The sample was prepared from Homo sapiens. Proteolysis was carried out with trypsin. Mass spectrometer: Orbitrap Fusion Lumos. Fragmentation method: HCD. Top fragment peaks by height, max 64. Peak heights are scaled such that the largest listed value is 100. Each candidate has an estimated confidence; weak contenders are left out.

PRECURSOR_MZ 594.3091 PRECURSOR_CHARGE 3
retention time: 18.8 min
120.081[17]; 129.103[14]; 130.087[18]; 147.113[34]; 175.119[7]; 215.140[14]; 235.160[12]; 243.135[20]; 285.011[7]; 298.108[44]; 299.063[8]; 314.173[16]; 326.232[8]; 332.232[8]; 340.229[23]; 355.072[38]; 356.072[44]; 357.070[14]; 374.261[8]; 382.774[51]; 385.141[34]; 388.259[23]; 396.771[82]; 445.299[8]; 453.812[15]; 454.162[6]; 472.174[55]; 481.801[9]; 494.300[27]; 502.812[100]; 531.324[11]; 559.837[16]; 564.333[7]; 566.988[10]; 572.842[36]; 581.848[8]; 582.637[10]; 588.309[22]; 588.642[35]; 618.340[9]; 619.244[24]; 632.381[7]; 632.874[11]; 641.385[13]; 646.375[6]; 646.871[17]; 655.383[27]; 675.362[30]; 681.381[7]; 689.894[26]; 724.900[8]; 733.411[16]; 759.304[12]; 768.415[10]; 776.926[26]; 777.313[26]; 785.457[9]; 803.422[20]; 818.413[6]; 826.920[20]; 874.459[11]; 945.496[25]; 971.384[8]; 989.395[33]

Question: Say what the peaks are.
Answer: [(147.113, "y1"), (298.108, "y2"), (385.141, "y3"), (472.174, "y4"), (619.244, "y5"), (777.313, "y7"), (989.395, "y9"), (235.160, "b3²⁺"), (340.229, "b5²⁺"), (396.771, "b6²⁺"), (445.299, "b7²⁺"), (502.812, "b8²⁺"), (531.324, "b9²⁺"), (581.848, "b10²⁺"), (655.383, "b11²⁺"), (129.103, "y1-H2O"), (130.087, "y1-NH3"), (454.162, "y4-H2O"), (759.304, "y7-H2O"), (971.384, "y9-H2O"), (388.259, "b6-NH3²⁺"), (494.300, "b8-NH3²⁺"), (572.842, "b10-H2O²⁺"), (646.375, "b11-H2O²⁺"), (646.871, "b11-NH3²⁺"), (689.894, "b12-H2O²⁺"), (733.411, "b13-H2O²⁺"), (588.309, "p-H2O³⁺"), (588.642, "p-NH3³⁺"), (120.081, "imm(F)")]

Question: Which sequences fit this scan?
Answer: RRRPLLPDGTFSSC(+47.98)K [very likely]

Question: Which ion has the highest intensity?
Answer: m/z 502.812 is b8²⁺: the first 8 residues (RRRPLLPD), charge 2+.

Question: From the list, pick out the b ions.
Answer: b3, b5, b6, b7, b8, b9, b10 and b11.